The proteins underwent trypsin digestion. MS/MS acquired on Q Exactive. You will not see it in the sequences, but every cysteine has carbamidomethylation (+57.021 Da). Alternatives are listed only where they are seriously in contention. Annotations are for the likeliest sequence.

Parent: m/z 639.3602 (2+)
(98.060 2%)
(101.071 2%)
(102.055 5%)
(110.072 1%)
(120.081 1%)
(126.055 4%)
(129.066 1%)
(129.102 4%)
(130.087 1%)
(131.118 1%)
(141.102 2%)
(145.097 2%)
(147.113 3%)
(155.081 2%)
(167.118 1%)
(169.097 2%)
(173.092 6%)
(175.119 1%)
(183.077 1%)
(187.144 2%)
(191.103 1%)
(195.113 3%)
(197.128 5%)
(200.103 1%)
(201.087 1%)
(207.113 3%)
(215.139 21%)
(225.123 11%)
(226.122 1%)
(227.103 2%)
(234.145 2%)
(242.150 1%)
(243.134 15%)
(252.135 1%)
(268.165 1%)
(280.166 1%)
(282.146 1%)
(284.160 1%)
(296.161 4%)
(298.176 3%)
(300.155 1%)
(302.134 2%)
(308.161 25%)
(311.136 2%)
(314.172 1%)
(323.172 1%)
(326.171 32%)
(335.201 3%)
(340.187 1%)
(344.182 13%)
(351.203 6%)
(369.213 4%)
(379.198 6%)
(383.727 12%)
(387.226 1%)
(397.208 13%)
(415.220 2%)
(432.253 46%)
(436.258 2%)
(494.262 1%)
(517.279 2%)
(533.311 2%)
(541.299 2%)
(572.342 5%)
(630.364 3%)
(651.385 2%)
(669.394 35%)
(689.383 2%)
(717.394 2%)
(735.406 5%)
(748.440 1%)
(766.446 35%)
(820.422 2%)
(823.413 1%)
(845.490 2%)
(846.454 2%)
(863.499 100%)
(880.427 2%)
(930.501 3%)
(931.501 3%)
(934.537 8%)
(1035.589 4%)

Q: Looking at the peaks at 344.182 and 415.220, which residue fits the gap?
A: The two peaks differ by 71.038; this matches alanine (A), residue mass 71.037.

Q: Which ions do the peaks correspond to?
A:
immonium Q: 101.07
a1: 102.06
y1-H2O: 129.10
y1-NH3: 130.09
int(AP-CO): 141.10
int(TA-CO): 145.10
y1: 147.11
int(TA-H2O): 155.08
int(PP-CO): 167.12
int(AP): 169.10
int(TA): 173.09
int(PP): 195.11
a2: 215.14
b2-H2O: 225.12
y2: 234.15
int(QI): 242.15
b2: 243.13
int(PPQ): 323.17
b3-H2O: 326.17
y6^2: 335.20
b3: 344.18
y7^2: 383.73
a4: 387.23
b4-H2O: 397.21
b4: 415.22
y8^2: 432.25
int(PPQI): 436.26
b5-H2O: 494.26
int(PPPPQ): 517.28
int(PPPQI): 533.31
y5: 572.34
int(PPPPQI): 630.36
y6-H2O: 651.39
y6: 669.39
y7-H2O: 748.44
y7: 766.45
y8-H2O: 845.49
y8: 863.50
y9: 934.54
y10: 1035.59

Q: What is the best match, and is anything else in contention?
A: ELTAPPPPQISK, probability 99%

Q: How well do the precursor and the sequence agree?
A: The m/z should be 639.3586 in theory, so the error is +2.5 ppm.